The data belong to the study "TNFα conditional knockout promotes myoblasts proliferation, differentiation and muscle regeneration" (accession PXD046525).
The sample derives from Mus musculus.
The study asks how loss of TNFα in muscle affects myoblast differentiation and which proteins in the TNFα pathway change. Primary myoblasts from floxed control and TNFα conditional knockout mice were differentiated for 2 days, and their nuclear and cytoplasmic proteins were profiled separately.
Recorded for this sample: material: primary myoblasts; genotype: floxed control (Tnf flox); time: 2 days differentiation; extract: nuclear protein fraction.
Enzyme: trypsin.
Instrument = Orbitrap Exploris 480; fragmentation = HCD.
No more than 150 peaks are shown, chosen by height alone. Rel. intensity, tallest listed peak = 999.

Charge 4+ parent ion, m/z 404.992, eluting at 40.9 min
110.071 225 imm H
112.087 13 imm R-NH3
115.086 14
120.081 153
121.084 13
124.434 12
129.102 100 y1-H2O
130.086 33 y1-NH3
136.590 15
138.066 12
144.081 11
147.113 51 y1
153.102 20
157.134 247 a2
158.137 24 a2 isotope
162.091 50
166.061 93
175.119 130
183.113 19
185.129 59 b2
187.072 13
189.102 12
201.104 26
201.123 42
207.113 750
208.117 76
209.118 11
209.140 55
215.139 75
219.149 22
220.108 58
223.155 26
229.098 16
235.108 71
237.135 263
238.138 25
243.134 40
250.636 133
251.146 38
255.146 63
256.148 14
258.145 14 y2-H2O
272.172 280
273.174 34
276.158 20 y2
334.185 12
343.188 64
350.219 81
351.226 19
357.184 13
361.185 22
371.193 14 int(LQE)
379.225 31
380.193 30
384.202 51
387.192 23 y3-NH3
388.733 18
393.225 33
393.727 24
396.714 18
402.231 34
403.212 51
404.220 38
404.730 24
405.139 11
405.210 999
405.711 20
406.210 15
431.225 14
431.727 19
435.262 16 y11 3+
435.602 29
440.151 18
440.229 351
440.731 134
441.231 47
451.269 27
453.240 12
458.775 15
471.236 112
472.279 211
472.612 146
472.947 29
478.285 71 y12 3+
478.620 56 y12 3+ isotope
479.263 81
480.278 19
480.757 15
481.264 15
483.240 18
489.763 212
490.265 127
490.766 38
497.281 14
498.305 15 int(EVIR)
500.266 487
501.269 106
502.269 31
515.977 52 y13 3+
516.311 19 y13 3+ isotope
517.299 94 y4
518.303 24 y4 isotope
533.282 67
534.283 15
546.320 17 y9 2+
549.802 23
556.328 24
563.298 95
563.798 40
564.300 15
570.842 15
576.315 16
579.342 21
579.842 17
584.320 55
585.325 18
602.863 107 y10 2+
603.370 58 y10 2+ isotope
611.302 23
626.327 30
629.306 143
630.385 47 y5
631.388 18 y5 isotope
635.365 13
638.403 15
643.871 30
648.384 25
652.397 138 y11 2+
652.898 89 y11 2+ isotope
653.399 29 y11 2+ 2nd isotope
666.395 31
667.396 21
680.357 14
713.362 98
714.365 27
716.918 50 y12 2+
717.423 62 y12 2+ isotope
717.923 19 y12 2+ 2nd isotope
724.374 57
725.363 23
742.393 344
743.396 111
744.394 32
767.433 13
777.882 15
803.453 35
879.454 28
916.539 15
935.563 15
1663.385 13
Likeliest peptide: ALEVIRPAHILQEK
Confidence: 0.99
Theoretical neutral mass: 1615.9410 Da
Matched intensity: 18%
Bond coverage: 9 of 13
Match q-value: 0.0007
Protein's organism: Mus musculus
Observed mass: 1615.939 Da